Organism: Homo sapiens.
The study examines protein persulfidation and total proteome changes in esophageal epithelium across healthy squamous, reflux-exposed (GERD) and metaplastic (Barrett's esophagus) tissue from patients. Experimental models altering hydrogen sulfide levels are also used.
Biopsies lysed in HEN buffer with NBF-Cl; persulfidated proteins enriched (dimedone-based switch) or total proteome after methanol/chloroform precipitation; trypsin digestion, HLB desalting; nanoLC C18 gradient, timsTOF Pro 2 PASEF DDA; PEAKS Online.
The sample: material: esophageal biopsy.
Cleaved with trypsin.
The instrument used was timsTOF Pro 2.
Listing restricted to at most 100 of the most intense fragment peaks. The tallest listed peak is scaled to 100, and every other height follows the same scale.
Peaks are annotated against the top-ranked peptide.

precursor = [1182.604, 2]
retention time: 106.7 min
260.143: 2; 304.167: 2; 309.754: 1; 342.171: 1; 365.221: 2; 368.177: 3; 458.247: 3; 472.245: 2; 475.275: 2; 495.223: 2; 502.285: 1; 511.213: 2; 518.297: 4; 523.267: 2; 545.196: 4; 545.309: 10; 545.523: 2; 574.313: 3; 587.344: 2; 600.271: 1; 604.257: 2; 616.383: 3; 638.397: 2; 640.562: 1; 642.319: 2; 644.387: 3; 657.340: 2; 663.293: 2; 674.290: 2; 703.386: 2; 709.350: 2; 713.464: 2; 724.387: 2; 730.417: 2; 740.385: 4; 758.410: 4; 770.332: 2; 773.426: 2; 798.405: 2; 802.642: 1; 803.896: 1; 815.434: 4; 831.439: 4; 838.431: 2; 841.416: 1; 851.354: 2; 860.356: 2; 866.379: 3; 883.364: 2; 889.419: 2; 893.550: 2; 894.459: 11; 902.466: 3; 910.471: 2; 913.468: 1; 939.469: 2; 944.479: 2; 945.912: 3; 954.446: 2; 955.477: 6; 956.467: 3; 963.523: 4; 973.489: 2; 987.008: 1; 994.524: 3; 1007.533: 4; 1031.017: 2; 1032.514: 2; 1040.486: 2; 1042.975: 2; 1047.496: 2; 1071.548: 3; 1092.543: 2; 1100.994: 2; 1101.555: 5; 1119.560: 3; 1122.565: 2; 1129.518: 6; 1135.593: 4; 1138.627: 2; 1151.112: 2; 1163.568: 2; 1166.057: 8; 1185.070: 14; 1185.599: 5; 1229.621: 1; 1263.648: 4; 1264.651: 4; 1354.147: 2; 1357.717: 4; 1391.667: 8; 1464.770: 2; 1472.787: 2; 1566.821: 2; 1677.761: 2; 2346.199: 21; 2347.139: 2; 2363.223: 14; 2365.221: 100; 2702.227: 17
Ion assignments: 894.459 (y8), 1007.533 (y9 +I), 1135.593 (y10 +Q), 1263.648 (y12 +GA), 803.896 (y16++), 910.471 (y18++ +VN), 1031.017 (y21++ +AAV), 304.167 (b3 +GFV), 545.309 (b6 +AAV), 644.387 (b7 +V), 758.410 (b8 +N), 815.434 (b9 +G), 902.466 (b10 +S), 973.489 (b11 +A), 1101.555 (b12 +Q), 1229.621 (b14 +GA), 773.426 (y7-CH4SO), 987.008 (y20-NH3++), 1071.548 (y22-H2O++), 798.405 (b9-NH3), 955.477 (b11-H2O), 956.467 (b11-NH3), 616.383 (a7), 730.417 (a8), 1264.651 (y12 isotope)
ID: GFVAAVVNGSAQGAQIGAM(+15.99)LM(+15.99)AIR 90%
Modified residues: oxidation on M19 and oxidation on M21; Theoretical neutral mass: 2363.2090 Da; Bond coverage: 11 of 23; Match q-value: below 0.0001; Residues whose order the peaks leave open: G1-V3, A4-V6, G13-A14, G17-R24